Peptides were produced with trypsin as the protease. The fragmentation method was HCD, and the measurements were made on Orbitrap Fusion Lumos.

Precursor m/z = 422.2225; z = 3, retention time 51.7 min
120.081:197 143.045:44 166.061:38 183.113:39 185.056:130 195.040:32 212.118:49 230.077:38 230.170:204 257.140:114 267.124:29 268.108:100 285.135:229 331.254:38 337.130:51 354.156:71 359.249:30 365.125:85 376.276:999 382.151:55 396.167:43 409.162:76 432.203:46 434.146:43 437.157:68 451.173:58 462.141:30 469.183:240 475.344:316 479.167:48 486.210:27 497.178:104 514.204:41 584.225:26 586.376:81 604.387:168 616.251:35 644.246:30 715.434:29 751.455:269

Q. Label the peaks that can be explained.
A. y1 at 376.276 | y2 at 475.344 | y3 at 604.387 | y4 at 751.455 | b2 at 230.077 | b4 at 514.204 | y1-NH3 at 359.249 | y3-H2O at 586.376 | b4-NH3 at 497.178 | b5-NH3 at 644.246 | a4 at 486.210 | FH-CO internal at 257.140 | FH internal at 285.135 | FHF internal at 432.203 | imm. F at 120.081 | tag ion at 230.170

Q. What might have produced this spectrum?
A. DNFHFEVK[TMT6plex]
Match probability: 99%